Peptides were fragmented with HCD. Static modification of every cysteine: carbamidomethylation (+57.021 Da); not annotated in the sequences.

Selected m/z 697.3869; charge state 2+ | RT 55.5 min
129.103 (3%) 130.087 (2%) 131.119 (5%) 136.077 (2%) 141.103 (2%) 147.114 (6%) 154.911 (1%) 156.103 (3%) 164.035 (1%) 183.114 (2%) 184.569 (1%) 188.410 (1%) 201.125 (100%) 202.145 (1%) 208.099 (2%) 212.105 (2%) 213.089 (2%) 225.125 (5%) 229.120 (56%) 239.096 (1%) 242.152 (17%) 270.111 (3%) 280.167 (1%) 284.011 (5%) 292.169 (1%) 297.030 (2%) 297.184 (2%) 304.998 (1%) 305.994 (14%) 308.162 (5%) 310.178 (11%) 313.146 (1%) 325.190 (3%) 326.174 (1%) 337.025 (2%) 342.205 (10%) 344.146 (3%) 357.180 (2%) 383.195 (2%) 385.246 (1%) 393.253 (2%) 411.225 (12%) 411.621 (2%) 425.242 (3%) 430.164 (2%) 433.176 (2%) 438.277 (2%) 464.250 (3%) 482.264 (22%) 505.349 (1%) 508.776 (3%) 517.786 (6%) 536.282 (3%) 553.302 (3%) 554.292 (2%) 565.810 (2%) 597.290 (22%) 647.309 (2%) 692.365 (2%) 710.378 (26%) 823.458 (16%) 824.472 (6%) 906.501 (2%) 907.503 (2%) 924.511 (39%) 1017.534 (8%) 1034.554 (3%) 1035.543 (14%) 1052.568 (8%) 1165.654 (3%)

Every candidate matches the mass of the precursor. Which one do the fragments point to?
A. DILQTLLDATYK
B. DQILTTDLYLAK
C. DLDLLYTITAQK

Result: A, DILQTLLDATYK. b and y ions that find a matching peak: 12 for A, 4 for B and 4 for C.

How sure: almost certain
Identified fragments:
129.103 y1-H2O
130.087 y1-NH3
136.077 immonium Y
147.114 y1
201.125 a2
229.120 b2
242.152 LQ internal
292.169 y2-H2O
310.178 y2
342.205 b3
411.225 y3
464.250 y4-H2O
482.264 y4
517.786 y9-H2O++
553.302 b5-H2O
597.290 y5
692.365 y6-H2O
710.378 y6
823.458 y7
906.501 y8-H2O
907.503 y8-H2O M+1
924.511 y8
1034.554 y9-H2O
1035.543 y9-NH3
1052.568 y9
1165.654 y10